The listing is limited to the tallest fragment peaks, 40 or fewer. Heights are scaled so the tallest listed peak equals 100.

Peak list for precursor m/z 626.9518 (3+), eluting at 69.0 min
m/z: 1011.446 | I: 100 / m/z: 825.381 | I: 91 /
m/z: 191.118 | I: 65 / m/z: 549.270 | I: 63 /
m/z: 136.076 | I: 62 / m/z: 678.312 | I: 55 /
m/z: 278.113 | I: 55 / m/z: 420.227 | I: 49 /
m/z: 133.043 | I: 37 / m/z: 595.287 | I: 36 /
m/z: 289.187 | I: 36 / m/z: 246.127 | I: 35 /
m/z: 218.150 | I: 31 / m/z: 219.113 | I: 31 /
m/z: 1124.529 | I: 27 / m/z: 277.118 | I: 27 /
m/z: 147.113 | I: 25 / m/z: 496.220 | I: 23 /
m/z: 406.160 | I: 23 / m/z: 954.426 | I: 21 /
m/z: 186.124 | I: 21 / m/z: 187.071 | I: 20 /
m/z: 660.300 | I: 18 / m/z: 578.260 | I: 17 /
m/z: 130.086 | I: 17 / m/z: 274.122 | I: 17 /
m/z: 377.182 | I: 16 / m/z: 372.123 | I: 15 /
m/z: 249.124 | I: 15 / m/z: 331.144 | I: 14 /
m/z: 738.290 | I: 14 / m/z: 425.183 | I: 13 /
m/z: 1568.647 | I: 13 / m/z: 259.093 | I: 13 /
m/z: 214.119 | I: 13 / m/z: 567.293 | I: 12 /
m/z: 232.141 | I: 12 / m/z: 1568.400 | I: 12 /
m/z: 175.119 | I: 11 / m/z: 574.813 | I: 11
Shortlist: {"AFYNVC[Carbamidomethyl]LGEFEEMAAK": "99%"}
Chemical formula: C84H123N19O26S2; Precursor mass error: +0.4 ppm; Share of listed intensity explained: 94%; Backbone bonds with an ion: 13 of 15; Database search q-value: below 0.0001; Observed mass: 1877.834 Da
Annotation: 1011.45 y9 | 825.38 y7 | 191.12 a2 | 549.27 y5 | 136.08 Imm-Y | 678.31 y6 | 278.11 int(YN) | 420.23 y4 | 133.04 Imm-C(cam) | 595.29 b5 | 289.19 y3 | 246.13 int(C[Carbamidomethyl]L-CO) | 218.15 y2 | 219.11 b2 | 1124.53 y10 | 277.12 int(EF) | 147.11 y1 | 496.22 b4 | 406.16 int(EFE) | 954.43 y8 | 186.12 int(NV-CO) | 187.07 int(GE) | 660.30 y6-H2O | 578.26 b5-NH3 | 130.09 y1-NH3 | 274.12 int(C[Carbamidomethyl]L) | 377.18 int(YNV) | 249.12 int(EF-CO) | 331.14 y6-NH3^2+ | 738.29 b6-NH3 | 425.18 int(FYN) | 259.09 int(EE) | 214.12 int(NV) | 567.29 a5

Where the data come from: Organism of origin: Schistosoma mansoni. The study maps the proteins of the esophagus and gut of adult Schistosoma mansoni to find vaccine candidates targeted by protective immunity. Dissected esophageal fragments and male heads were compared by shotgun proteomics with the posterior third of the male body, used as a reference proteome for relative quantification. The digestion used trypsin.